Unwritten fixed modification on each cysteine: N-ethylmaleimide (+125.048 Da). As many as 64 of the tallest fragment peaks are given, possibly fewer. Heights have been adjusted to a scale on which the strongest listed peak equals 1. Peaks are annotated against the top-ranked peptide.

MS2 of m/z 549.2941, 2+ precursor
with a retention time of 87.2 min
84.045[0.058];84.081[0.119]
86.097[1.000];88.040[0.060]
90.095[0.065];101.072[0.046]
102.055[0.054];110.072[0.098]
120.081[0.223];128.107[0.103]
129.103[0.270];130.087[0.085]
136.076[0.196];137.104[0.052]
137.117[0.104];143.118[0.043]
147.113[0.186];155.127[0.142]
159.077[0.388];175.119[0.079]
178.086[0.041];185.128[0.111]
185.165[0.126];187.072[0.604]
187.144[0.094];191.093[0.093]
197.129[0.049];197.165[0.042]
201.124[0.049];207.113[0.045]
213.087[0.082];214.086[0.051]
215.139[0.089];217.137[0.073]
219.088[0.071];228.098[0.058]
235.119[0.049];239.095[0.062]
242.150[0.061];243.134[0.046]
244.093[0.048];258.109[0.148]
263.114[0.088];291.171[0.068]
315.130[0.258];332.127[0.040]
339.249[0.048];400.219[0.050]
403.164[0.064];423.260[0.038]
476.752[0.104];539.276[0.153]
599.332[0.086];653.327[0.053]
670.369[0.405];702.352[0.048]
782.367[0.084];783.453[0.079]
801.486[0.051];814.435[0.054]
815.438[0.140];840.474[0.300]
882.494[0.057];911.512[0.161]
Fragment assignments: {"L/I immonium": 86.097, "b2": 187.072, "y6": 670.369, "a2": 159.077, "y8": 840.474, "b4": 315.130, "y9": 911.512, "b3": 258.109, "y1": 155.127, "IA internal": 185.128, "y1-H2O": 137.117, "y5": 599.332, "y7": 783.453, "AMEA internal": 403.164, "AGI internal": 242.150, "a1": 88.040, "E-H2O immonium": 84.045, "E immonium": 102.055, "y3": 339.249, "AME internal": 332.127}
Matches:
* DAAGIAMEAIK(+8): 99%
Calculated monoisotopic mass: 1096.5678 Da
Error: +5.3 ppm
Intensity explained: 53%
Cleavages seen: 7 of 10
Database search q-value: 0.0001
From protein: Signal recognition particle receptor subunit alpha homolog (SrpRalpha, Q9U5L1)
Position in protein: 474-484

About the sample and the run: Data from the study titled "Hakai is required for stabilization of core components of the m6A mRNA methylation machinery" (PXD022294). The sample originates from Drosophila melanogaster. Experimental condition: strain: S2R+; material: cells; silac mix: Hakai knockdown (heavy) vs lacZ control knockdown (light), forward. Enzyme used for proteolysis: trypsin. The fragmentation method was HCD, and the measurements were made on Q Exactive Plus.